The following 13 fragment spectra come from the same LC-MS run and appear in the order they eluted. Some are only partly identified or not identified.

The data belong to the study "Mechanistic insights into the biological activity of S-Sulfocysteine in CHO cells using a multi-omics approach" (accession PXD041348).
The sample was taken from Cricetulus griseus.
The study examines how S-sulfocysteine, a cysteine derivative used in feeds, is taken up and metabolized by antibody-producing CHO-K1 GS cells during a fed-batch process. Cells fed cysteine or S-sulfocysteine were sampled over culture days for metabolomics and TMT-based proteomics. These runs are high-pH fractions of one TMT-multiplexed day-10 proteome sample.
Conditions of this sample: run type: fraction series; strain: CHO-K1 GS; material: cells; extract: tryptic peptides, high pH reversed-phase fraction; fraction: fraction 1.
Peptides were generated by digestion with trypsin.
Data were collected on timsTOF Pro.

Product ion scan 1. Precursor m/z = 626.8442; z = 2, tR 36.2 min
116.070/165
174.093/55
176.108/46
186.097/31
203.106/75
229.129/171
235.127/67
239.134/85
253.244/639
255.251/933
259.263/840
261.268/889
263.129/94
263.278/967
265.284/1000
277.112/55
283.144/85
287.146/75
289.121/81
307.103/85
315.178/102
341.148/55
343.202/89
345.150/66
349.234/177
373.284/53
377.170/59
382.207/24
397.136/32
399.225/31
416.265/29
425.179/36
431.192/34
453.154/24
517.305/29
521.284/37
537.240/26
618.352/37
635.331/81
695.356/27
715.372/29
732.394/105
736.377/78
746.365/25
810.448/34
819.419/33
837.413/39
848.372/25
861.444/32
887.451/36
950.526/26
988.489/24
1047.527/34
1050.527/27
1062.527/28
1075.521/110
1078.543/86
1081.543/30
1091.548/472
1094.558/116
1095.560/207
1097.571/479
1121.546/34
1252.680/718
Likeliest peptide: (tmtpro)-SENTTLQR
Posterior probability: 85%
Close rivals: none
Elemental formula: C45[13C]7H90N14[15N]2O19; Theoretical neutral mass: 1251.6744 Da; Mass error: -0.4 ppm
Peaks accounted for:
116.070/165 (none)
174.093/55 (none)
176.108/46 (none)
186.097/31 (none)
203.106/75 (none)
229.129/171 (none)
235.127/67 (none)
239.134/85 (none)
253.244/639 (none)
255.251/933 (none)
259.263/840 (none)
261.268/889 (none)
263.129/94 (none)
263.278/967 (none)
265.284/1000 (none)
277.112/55 (none)
283.144/85 (none)
287.146/75 (none)
289.121/81 (none)
307.103/85 (none)
315.178/102 (none)
341.148/55 (none)
343.202/89 (none)
345.150/66 (none)
349.234/177 (none)
373.284/53 (none)
377.170/59 (none)
382.207/24 (none)
397.136/32 (none)
399.225/31 (y3-NH3)
416.265/29 (y3)
425.179/36 (none)
431.192/34 (none)
453.154/24 (none)
517.305/29 (y4)
521.284/37 (b2)
537.240/26 (none)
618.352/37 (y5)
635.331/81 (b3)
695.356/27 (none)
715.372/29 (y6-NH3)
732.394/105 (y6)
736.377/78 (b4)
746.365/25 (none)
810.448/34 (none)
819.419/33 (b5-H2O)
837.413/39 (b5)
848.372/25 (none)
861.444/32 (y7)
887.451/36 (none)
950.526/26 (b6)
988.489/24 (none)
1047.527/34 (none)
1050.527/27 (none)
1062.527/28 (none)
1075.521/110 (none)
1078.543/86 (b7)
1081.543/30 (none)
1091.548/472 (none)
1094.558/116 (none)
1095.560/207 (none)
1097.571/479 (none)
1121.546/34 (none)
1252.680/718 (prec)

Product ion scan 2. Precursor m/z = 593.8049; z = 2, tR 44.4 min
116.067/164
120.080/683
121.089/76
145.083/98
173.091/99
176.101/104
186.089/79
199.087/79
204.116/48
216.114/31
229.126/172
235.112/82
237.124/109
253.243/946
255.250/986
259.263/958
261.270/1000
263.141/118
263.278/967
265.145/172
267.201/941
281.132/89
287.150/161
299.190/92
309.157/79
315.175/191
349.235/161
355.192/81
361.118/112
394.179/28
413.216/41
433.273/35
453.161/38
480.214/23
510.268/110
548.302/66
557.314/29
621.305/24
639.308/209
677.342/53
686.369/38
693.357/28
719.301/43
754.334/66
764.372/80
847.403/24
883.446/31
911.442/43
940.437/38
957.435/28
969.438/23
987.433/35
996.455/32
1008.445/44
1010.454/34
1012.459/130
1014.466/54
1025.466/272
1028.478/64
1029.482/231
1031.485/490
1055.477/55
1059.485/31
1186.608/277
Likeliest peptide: (tmtpro)-QDESFTR
Posterior probability: 70%
Close rivals: none
Peaks accounted for:
116.067/164 (none)
120.080/683 (immonium F)
121.089/76 (none)
145.083/98 (none)
173.091/99 (none)
176.101/104 (none)
186.089/79 (none)
199.087/79 (none)
204.116/48 (none)
216.114/31 (none)
229.126/172 (none)
235.112/82 (none)
237.124/109 (none)
253.243/946 (none)
255.250/986 (none)
259.263/958 (none)
261.270/1000 (none)
263.141/118 (none)
263.278/967 (none)
265.145/172 (none)
267.201/941 (none)
281.132/89 (none)
287.150/161 (none)
299.190/92 (none)
309.157/79 (none)
315.175/191 (none)
349.235/161 (none)
355.192/81 (none)
361.118/112 (none)
394.179/28 (none)
413.216/41 (none)
433.273/35 (b1)
453.161/38 (none)
480.214/23 (none)
510.268/110 (y4)
548.302/66 (b2)
557.314/29 (none)
621.305/24 (y5-H2O)
639.308/209 (y5)
677.342/53 (b3)
686.369/38 (none)
693.357/28 (none)
719.301/43 (none)
754.334/66 (y6)
764.372/80 (b4)
847.403/24 (none)
883.446/31 (a5)
911.442/43 (b5)
940.437/38 (none)
957.435/28 (none)
969.438/23 (none)
987.433/35 (none)
996.455/32 (none)
1008.445/44 (none)
1010.454/34 (none)
1012.459/130 (none)
1014.466/54 (none)
1025.466/272 (none)
1028.478/64 (none)
1029.482/231 (none)
1031.485/490 (none)
1055.477/55 (none)
1059.485/31 (none)
1186.608/277 (prec)

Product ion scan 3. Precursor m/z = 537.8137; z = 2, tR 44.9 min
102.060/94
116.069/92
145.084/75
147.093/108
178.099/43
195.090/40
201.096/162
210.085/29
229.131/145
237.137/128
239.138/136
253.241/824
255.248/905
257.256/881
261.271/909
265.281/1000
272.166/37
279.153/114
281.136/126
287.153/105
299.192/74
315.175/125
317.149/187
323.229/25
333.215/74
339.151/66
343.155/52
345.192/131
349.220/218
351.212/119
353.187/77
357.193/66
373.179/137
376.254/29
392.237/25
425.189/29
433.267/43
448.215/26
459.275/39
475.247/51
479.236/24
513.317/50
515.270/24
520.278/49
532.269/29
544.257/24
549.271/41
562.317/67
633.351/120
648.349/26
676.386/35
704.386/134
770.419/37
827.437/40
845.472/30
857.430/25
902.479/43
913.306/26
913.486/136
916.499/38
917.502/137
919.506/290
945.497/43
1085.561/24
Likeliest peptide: (tmtpro)-AGEAAVPR
Posterior probability: 55%
Close rivals: none
Peaks accounted for:
102.060/94 (none)
116.069/92 (none)
145.084/75 (none)
147.093/108 (none)
178.099/43 (none)
195.090/40 (none)
201.096/162 (none)
210.085/29 (none)
229.131/145 (none)
237.137/128 (none)
239.138/136 (none)
253.241/824 (none)
255.248/905 (none)
257.256/881 (none)
261.271/909 (none)
265.281/1000 (none)
272.166/37 (none)
279.153/114 (none)
281.136/126 (none)
287.153/105 (none)
299.192/74 (none)
315.175/125 (none)
317.149/187 (none)
323.229/25 (none)
333.215/74 (none)
339.151/66 (none)
343.155/52 (none)
345.192/131 (none)
349.220/218 (none)
351.212/119 (none)
353.187/77 (none)
357.193/66 (none)
373.179/137 (none)
376.254/29 (b1)
392.237/25 (none)
425.189/29 (none)
433.267/43 (b2)
448.215/26 (none)
459.275/39 (none)
475.247/51 (none)
479.236/24 (none)
513.317/50 (y5)
515.270/24 (none)
520.278/49 (none)
532.269/29 (none)
544.257/24 (none)
549.271/41 (none)
562.317/67 (b3)
633.351/120 (b4)
648.349/26 (none)
676.386/35 (none)
704.386/134 (b5)
770.419/37 (none)
827.437/40 (none)
845.472/30 (none)
857.430/25 (none)
902.479/43 (none)
913.306/26 (none)
913.486/136 (none)
916.499/38 (none)
917.502/137 (none)
919.506/290 (none)
945.497/43 (none)
1085.561/24 (none)

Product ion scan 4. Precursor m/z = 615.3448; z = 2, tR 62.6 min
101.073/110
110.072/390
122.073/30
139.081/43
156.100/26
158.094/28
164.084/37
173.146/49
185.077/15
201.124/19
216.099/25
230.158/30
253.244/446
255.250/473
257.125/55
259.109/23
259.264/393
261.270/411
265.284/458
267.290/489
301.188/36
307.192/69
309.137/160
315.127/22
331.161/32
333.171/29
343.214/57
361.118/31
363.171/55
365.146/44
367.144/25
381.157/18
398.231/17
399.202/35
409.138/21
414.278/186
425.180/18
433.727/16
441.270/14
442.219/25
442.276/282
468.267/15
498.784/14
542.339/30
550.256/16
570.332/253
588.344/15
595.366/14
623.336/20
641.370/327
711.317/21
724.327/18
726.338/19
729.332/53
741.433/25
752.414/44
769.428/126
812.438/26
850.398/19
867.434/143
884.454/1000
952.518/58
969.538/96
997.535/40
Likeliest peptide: (tmtpro)-HQAQDILT
Posterior probability: 95%
Close rivals: none
Elemental formula: C47[13C]7H89N13[15N]2O17; Theoretical neutral mass: 1228.6736 Da; Mass error: +1.1 ppm
Peaks accounted for:
101.073/110 (none)
110.072/390 (immonium H)
122.073/30 (none)
139.081/43 (none)
156.100/26 (none)
158.094/28 (none)
164.084/37 (none)
173.146/49 (none)
185.077/15 (none)
201.124/19 (none)
216.099/25 (none)
230.158/30 (none)
253.244/446 (none)
255.250/473 (none)
257.125/55 (none)
259.109/23 (none)
259.264/393 (none)
261.270/411 (none)
265.284/458 (none)
267.290/489 (none)
301.188/36 (none)
307.192/69 (none)
309.137/160 (none)
315.127/22 (none)
331.161/32 (none)
333.171/29 (none)
343.214/57 (none)
361.118/31 (none)
363.171/55 (none)
365.146/44 (none)
367.144/25 (none)
381.157/18 (none)
398.231/17 (none)
399.202/35 (none)
409.138/21 (none)
414.278/186 (a1)
425.180/18 (none)
433.727/16 (b5-H2O++)
441.270/14 (none)
442.219/25 (none)
442.276/282 (b1)
468.267/15 (none)
498.784/14 (none)
542.339/30 (a2)
550.256/16 (none)
570.332/253 (b2)
588.344/15 (none)
595.366/14 (none)
623.336/20 (none)
641.370/327 (b3)
711.317/21 (none)
724.327/18 (none)
726.338/19 (none)
729.332/53 (none)
741.433/25 (a4)
752.414/44 (none)
769.428/126 (b4)
812.438/26 (none)
850.398/19 (none)
867.434/143 (b5-NH3)
884.454/1000 (b5)
952.518/58 (none)
969.538/96 (a6)
997.535/40 (b6)

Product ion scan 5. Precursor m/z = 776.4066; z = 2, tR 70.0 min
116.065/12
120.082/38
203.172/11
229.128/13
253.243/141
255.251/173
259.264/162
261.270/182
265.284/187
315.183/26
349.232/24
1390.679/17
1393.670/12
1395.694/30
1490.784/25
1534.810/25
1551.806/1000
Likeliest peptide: (tmtpro)-QLENQPSEFR
Posterior probability: 60%
Close rivals: none
Peaks accounted for:
116.065/12 (none)
120.082/38 (immonium F)
203.172/11 (none)
229.128/13 (none)
253.243/141 (none)
255.251/173 (none)
259.264/162 (none)
261.270/182 (none)
265.284/187 (none)
315.183/26 (none)
349.232/24 (none)
1390.679/17 (none)
1393.670/12 (none)
1395.694/30 (none)
1490.784/25 (none)
1534.810/25 (none)
1551.806/1000 (prec)

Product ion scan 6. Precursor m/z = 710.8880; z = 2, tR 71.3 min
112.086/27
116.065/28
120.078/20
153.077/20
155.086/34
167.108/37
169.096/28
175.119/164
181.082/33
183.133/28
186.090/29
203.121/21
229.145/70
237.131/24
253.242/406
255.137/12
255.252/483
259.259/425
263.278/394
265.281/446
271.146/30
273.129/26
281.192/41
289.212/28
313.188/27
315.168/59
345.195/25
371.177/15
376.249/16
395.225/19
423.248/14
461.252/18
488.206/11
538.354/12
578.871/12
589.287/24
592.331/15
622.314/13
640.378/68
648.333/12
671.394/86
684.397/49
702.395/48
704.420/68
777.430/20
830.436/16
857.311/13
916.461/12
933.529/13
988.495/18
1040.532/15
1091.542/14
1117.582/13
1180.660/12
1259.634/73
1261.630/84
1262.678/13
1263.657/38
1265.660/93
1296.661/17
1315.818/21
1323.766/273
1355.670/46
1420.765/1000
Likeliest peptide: (tmtpro)-QASLQEIGDR
Posterior probability: 50%
Close rivals: none
Peaks accounted for:
112.086/27 (immonium R-NH3)
116.065/28 (none)
120.078/20 (none)
153.077/20 (none)
155.086/34 (none)
167.108/37 (none)
169.096/28 (none)
175.119/164 (y1)
181.082/33 (none)
183.133/28 (none)
186.090/29 (none)
203.121/21 (none)
229.145/70 (none)
237.131/24 (none)
253.242/406 (none)
255.137/12 (none)
255.252/483 (none)
259.259/425 (none)
263.278/394 (none)
265.281/446 (none)
271.146/30 (none)
273.129/26 (none)
281.192/41 (none)
289.212/28 (none)
313.188/27 (none)
315.168/59 (none)
345.195/25 (none)
371.177/15 (none)
376.249/16 (none)
395.225/19 (none)
423.248/14 (none)
461.252/18 (none)
488.206/11 (none)
538.354/12 (none)
578.871/12 (none)
589.287/24 (y5)
592.331/15 (none)
622.314/13 (none)
640.378/68 (none)
648.333/12 (none)
671.394/86 (none)
684.397/49 (none)
702.395/48 (none)
704.420/68 (b4)
777.430/20 (none)
830.436/16 (y7)
857.311/13 (none)
916.461/12 (none)
933.529/13 (none)
988.495/18 (y9)
1040.532/15 (none)
1091.542/14 (none)
1117.582/13 (none)
1180.660/12 (none)
1259.634/73 (none)
1261.630/84 (none)
1262.678/13 (none)
1263.657/38 (none)
1265.660/93 (none)
1296.661/17 (none)
1315.818/21 (none)
1323.766/273 (none)
1355.670/46 (none)
1420.765/1000 (prec)

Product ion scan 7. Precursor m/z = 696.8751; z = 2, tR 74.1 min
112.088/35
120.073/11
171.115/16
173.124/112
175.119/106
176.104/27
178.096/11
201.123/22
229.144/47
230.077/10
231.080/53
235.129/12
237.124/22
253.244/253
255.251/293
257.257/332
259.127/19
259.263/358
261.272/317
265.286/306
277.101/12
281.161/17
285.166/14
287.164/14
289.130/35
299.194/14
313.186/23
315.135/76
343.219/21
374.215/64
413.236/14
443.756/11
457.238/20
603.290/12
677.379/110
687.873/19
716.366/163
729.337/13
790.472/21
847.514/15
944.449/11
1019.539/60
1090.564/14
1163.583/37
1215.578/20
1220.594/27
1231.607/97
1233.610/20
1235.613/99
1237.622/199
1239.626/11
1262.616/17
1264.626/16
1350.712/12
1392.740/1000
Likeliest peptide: (tmtpro)-GSLDLGGDAAGR
Posterior probability: 70%
Close rivals: none
Peaks accounted for:
112.088/35 (immonium R-NH3)
120.073/11 (none)
171.115/16 (none)
173.124/112 (none)
175.119/106 (y1)
176.104/27 (none)
178.096/11 (none)
201.123/22 (none)
229.144/47 (none)
230.077/10 (none)
231.080/53 (none)
235.129/12 (none)
237.124/22 (none)
253.244/253 (none)
255.251/293 (none)
257.257/332 (none)
259.127/19 (none)
259.263/358 (none)
261.272/317 (none)
265.286/306 (none)
277.101/12 (none)
281.161/17 (none)
285.166/14 (y3-H2O)
287.164/14 (none)
289.130/35 (none)
299.194/14 (none)
313.186/23 (none)
315.135/76 (none)
343.219/21 (none)
374.215/64 (y4)
413.236/14 (none)
443.756/11 (none)
457.238/20 (none)
603.290/12 (y7)
677.379/110 (b4)
687.873/19 (prec-H2O++)
716.366/163 (y8)
729.337/13 (none)
790.472/21 (b5)
847.514/15 (none)
944.449/11 (none)
1019.539/60 (b8)
1090.564/14 (b9)
1163.583/37 (none)
1215.578/20 (none)
1220.594/27 (none)
1231.607/97 (none)
1233.610/20 (none)
1235.613/99 (none)
1237.622/199 (none)
1239.626/11 (none)
1262.616/17 (none)
1264.626/16 (none)
1350.712/12 (none)
1392.740/1000 (prec)

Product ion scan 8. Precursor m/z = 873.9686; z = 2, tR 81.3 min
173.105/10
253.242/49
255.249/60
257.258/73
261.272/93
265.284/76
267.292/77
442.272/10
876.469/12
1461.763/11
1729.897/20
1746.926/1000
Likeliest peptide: (tmtpro)-QATVGDVNTDRPGL
Posterior probability: 60%
Close rivals: none
Peaks accounted for:
173.105/10 (none)
253.242/49 (none)
255.249/60 (none)
257.258/73 (none)
261.272/93 (none)
265.284/76 (none)
267.292/77 (none)
442.272/10 (y4)
876.469/12 (b6)
1461.763/11 (b11)
1729.897/20 (none)
1746.926/1000 (prec)

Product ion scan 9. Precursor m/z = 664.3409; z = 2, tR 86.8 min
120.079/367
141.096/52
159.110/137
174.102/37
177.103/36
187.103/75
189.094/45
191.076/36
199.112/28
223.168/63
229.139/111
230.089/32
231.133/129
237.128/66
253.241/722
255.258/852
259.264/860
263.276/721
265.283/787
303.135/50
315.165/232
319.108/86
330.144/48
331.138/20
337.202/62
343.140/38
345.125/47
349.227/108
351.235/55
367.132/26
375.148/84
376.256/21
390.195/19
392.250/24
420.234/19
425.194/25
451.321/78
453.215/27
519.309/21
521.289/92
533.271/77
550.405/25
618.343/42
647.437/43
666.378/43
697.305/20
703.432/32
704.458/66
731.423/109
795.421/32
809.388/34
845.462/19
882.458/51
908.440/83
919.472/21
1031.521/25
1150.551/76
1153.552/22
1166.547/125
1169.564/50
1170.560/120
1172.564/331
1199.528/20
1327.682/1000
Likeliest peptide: (tmtpro)-DVFESVGDR
Posterior probability: 60%
Close rivals: none
Peaks accounted for:
120.079/367 (immonium F)
141.096/52 (none)
159.110/137 (none)
174.102/37 (none)
177.103/36 (none)
187.103/75 (none)
189.094/45 (none)
191.076/36 (none)
199.112/28 (none)
223.168/63 (none)
229.139/111 (none)
230.089/32 (none)
231.133/129 (none)
237.128/66 (none)
253.241/722 (none)
255.258/852 (none)
259.264/860 (none)
263.276/721 (none)
265.283/787 (none)
303.135/50 (none)
315.165/232 (none)
319.108/86 (none)
330.144/48 (y3-NH3)
331.138/20 (none)
337.202/62 (none)
343.140/38 (none)
345.125/47 (none)
349.227/108 (none)
351.235/55 (none)
367.132/26 (none)
375.148/84 (none)
376.256/21 (none)
390.195/19 (none)
392.250/24 (a1)
420.234/19 (b1)
425.194/25 (none)
451.321/78 (none)
453.215/27 (none)
519.309/21 (b2)
521.289/92 (none)
533.271/77 (y5)
550.405/25 (none)
618.343/42 (none)
647.437/43 (none)
666.378/43 (b3)
697.305/20 (none)
703.432/32 (none)
704.458/66 (none)
731.423/109 (none)
795.421/32 (b4)
809.388/34 (y7)
845.462/19 (none)
882.458/51 (b5)
908.440/83 (y8)
919.472/21 (none)
1031.521/25 (none)
1150.551/76 (none)
1153.552/22 (b8)
1166.547/125 (none)
1169.564/50 (none)
1170.560/120 (none)
1172.564/331 (none)
1199.528/20 (none)
1327.682/1000 (prec)

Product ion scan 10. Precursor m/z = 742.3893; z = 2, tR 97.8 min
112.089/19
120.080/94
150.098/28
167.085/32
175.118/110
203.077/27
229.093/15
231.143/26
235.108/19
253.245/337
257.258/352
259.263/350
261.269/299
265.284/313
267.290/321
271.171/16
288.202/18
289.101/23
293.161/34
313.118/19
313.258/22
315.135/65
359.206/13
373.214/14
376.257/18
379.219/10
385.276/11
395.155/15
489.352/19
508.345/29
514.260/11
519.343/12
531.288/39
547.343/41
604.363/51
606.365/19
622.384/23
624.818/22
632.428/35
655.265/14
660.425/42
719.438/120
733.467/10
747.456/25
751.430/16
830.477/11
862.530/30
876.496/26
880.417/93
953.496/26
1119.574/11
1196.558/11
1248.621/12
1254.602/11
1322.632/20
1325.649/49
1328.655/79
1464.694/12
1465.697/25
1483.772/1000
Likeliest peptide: (tmtpro)-AIDFSDNEIR
Posterior probability: 80%
Close rivals: none
Peaks accounted for:
112.089/19 (none)
120.080/94 (immonium F)
150.098/28 (none)
167.085/32 (none)
175.118/110 (y1)
203.077/27 (none)
229.093/15 (none)
231.143/26 (none)
235.108/19 (none)
253.245/337 (none)
257.258/352 (none)
259.263/350 (none)
261.269/299 (none)
265.284/313 (none)
267.290/321 (none)
271.171/16 (none)
288.202/18 (y2)
289.101/23 (none)
293.161/34 (none)
313.118/19 (none)
313.258/22 (none)
315.135/65 (none)
359.206/13 (none)
373.214/14 (none)
376.257/18 (b1)
379.219/10 (none)
385.276/11 (none)
395.155/15 (none)
489.352/19 (none)
508.345/29 (none)
514.260/11 (y4-NH3)
519.343/12 (none)
531.288/39 (y4)
547.343/41 (none)
604.363/51 (b3)
606.365/19 (none)
622.384/23 (none)
624.818/22 (none)
632.428/35 (none)
655.265/14 (none)
660.425/42 (none)
719.438/120 (none)
733.467/10 (none)
747.456/25 (none)
751.430/16 (b4)
830.477/11 (none)
862.530/30 (none)
876.496/26 (none)
880.417/93 (y7)
953.496/26 (b6)
1119.574/11 (none)
1196.558/11 (b8)
1248.621/12 (none)
1254.602/11 (none)
1322.632/20 (none)
1325.649/49 (none)
1328.655/79 (none)
1464.694/12 (none)
1465.697/25 (none)
1483.772/1000 (prec)

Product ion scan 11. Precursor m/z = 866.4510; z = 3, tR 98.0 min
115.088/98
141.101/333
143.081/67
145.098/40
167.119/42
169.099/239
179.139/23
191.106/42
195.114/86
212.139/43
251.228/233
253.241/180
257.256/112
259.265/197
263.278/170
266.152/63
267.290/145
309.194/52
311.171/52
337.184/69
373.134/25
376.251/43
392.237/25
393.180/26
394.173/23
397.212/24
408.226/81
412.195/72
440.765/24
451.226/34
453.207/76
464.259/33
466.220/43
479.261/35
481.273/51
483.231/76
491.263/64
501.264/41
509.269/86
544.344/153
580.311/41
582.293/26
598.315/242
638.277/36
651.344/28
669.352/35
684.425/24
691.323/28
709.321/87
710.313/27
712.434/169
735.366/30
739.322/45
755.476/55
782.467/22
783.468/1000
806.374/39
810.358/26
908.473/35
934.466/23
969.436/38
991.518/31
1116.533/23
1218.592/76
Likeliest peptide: (tmtpro)-APAPAAPPAAATPEPQGEAPPAAATA
Posterior probability: 90%
Close rivals: none
Elemental formula: C109[13C]7H182N28[15N]2O37; Theoretical neutral mass: 2596.3458 Da; Mass error: -5.6 ppm; Protein: Brain abundant, membrane attached signal protein 1 (LOC113833947, A0A8C2LTY0)
Peaks accounted for:
115.088/98 (none)
141.101/333 (none)
143.081/67 (none)
145.098/40 (none)
167.119/42 (none)
169.099/239 (none)
179.139/23 (none)
191.106/42 (y2)
195.114/86 (none)
212.139/43 (none)
251.228/233 (none)
253.241/180 (none)
257.256/112 (none)
259.265/197 (none)
263.278/170 (none)
266.152/63 (internal PAP)
267.290/145 (none)
309.194/52 (none)
311.171/52 (internal APAA)
337.184/69 (internal PAPA)
373.134/25 (none)
376.251/43 (b1)
392.237/25 (none)
393.180/26 (none)
394.173/23 (none)
397.212/24 (none)
408.226/81 (internal PAPAA)
412.195/72 (none)
440.765/24 (none)
451.226/34 (none)
453.207/76 (none)
464.259/33 (none)
466.220/43 (none)
479.261/35 (none)
481.273/51 (none)
483.231/76 (none)
491.263/64 (none)
501.264/41 (y6)
509.269/86 (internal PPAAAT)
544.344/153 (b3)
580.311/41 (y7-H2O)
582.293/26 (none)
598.315/242 (y7)
638.277/36 (internal PEPQGE)
651.344/28 (y8-H2O)
669.352/35 (y8)
684.425/24 (none)
691.323/28 (none)
709.321/87 (none)
710.313/27 (none)
712.434/169 (b5)
735.366/30 (none)
739.322/45 (none)
755.476/55 (a6)
782.467/22 (none)
783.468/1000 (b6)
806.374/39 (none)
810.358/26 (none)
908.473/35 (none)
934.466/23 (none)
969.436/38 (none)
991.518/31 (none)
1116.533/23 (none)
1218.592/76 (none)

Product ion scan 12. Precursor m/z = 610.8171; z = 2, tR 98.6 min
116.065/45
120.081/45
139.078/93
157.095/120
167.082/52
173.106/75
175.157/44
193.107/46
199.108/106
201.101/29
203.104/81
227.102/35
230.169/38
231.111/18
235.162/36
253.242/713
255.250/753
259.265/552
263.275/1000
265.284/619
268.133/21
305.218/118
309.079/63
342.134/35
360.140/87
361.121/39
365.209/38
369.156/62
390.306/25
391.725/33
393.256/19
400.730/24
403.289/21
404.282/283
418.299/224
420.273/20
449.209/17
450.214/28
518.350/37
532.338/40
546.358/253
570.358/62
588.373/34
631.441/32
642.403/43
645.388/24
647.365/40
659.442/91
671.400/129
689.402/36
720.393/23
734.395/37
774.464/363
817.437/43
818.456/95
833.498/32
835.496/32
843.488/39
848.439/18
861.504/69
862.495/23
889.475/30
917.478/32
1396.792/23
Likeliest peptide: (tmtpro)-LQLDSPED
Posterior probability: 98%
Close rivals: none
Elemental formula: C46[13C]7H86N10[15N]2O20; Theoretical neutral mass: 1219.6257 Da; Mass error: -4.9 ppm
Peaks accounted for:
116.065/45 (none)
120.081/45 (none)
139.078/93 (none)
157.095/120 (none)
167.082/52 (none)
173.106/75 (none)
175.157/44 (none)
193.107/46 (none)
199.108/106 (none)
201.101/29 (none)
203.104/81 (none)
227.102/35 (none)
230.169/38 (none)
231.111/18 (none)
235.162/36 (none)
253.242/713 (none)
255.250/753 (none)
259.265/552 (none)
263.275/1000 (none)
265.284/619 (none)
268.133/21 (none)
305.218/118 (none)
309.079/63 (none)
342.134/35 (y3-H2O)
360.140/87 (y3)
361.121/39 (none)
365.209/38 (none)
369.156/62 (none)
390.306/25 (a1)
391.725/33 (none)
393.256/19 (none)
400.730/24 (none)
403.289/21 (none)
404.282/283 (none)
418.299/224 (b1)
420.273/20 (none)
449.209/17 (none)
450.214/28 (none)
518.350/37 (none)
532.338/40 (none)
546.358/253 (b2)
570.358/62 (none)
588.373/34 (none)
631.441/32 (a3)
642.403/43 (none)
645.388/24 (none)
647.365/40 (none)
659.442/91 (b3)
671.400/129 (none)
689.402/36 (none)
720.393/23 (none)
734.395/37 (none)
774.464/363 (b4)
817.437/43 (none)
818.456/95 (none)
833.498/32 (none)
835.496/32 (none)
843.488/39 (b5-H2O)
848.439/18 (none)
861.504/69 (b5)
862.495/23 (none)
889.475/30 (none)
917.478/32 (none)
1396.792/23 (none)

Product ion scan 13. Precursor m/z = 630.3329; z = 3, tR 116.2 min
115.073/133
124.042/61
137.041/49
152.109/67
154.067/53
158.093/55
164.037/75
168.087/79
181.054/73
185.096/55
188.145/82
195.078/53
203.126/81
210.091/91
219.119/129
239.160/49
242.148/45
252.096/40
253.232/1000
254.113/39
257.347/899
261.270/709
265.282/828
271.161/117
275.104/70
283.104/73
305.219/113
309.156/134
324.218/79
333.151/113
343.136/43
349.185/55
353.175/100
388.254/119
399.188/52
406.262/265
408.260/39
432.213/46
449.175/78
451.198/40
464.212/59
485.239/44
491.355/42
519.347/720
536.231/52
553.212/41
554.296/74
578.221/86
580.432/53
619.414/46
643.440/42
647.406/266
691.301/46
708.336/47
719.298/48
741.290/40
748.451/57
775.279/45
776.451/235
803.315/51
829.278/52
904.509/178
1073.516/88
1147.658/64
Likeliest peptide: (tmtpro)-TLQEQLENGPNTQL
Posterior probability: 65%
Close rivals: none
Peaks accounted for:
115.073/133 (none)
124.042/61 (none)
137.041/49 (none)
152.109/67 (none)
154.067/53 (none)
158.093/55 (none)
164.037/75 (none)
168.087/79 (none)
181.054/73 (none)
185.096/55 (none)
188.145/82 (none)
195.078/53 (none)
203.126/81 (none)
210.091/91 (none)
219.119/129 (none)
239.160/49 (none)
242.148/45 (y2-H2O)
252.096/40 (none)
253.232/1000 (none)
254.113/39 (none)
257.347/899 (none)
261.270/709 (none)
265.282/828 (none)
271.161/117 (none)
275.104/70 (none)
283.104/73 (none)
305.219/113 (none)
309.156/134 (none)
324.218/79 (none)
333.151/113 (none)
343.136/43 (none)
349.185/55 (none)
353.175/100 (none)
388.254/119 (none)
399.188/52 (none)
406.262/265 (b1)
408.260/39 (none)
432.213/46 (none)
449.175/78 (none)
451.198/40 (none)
464.212/59 (none)
485.239/44 (internal QLEN)
491.355/42 (a2)
519.347/720 (b2)
536.231/52 (none)
553.212/41 (none)
554.296/74 (y5-H2O)
578.221/86 (none)
580.432/53 (none)
619.414/46 (a3)
643.440/42 (none)
647.406/266 (b3)
691.301/46 (none)
708.336/47 (none)
719.298/48 (none)
741.290/40 (none)
748.451/57 (a4)
775.279/45 (none)
776.451/235 (b4)
803.315/51 (none)
829.278/52 (none)
904.509/178 (b5)
1073.516/88 (none)
1147.658/64 (none)